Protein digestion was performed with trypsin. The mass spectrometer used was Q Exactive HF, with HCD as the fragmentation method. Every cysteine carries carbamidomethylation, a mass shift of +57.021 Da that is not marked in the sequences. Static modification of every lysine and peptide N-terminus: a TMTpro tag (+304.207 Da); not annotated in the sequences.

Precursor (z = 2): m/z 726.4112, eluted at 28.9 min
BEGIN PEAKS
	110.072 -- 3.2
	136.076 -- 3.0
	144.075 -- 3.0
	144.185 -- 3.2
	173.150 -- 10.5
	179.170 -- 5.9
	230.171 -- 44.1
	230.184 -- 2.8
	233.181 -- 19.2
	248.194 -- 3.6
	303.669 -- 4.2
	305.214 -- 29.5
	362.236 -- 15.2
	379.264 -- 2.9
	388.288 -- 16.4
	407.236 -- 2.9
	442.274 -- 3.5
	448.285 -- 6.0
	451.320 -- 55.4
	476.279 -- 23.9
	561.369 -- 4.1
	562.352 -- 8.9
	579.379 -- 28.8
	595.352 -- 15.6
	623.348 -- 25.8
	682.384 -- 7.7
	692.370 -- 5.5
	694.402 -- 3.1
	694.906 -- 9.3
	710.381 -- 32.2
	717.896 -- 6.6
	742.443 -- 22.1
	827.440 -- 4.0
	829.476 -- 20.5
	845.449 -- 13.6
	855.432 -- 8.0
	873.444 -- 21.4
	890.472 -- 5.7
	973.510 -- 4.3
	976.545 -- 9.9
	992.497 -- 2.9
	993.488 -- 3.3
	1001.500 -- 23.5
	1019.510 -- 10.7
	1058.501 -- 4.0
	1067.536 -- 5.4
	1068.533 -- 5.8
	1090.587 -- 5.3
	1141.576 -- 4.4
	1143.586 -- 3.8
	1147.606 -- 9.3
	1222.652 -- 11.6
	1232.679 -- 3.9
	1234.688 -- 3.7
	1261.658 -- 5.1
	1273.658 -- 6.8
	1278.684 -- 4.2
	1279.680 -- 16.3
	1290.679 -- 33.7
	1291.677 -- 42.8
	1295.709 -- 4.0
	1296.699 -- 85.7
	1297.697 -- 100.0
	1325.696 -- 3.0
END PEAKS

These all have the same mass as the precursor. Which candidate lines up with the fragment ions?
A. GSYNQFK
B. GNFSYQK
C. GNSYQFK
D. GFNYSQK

B.

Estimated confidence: secure, 99%
Peak assignments:
451.32  y1
710.38  b4
305.21  cleaved tag
579.38  y2
623.35  b3
476.28  b2
1001.50  b6
742.44  y3
873.44  b5
829.48  y4
595.35  a3
362.24  b1
845.45  a5
976.55  y5
562.35  y2-NH3
855.43  b5-H2O
682.38  a4
717.90  precursor-NH3^2
448.29  a2
692.37  b4-H2O
1090.59  y6
973.51  a6
561.37  y2-H2O
136.08  Y immonium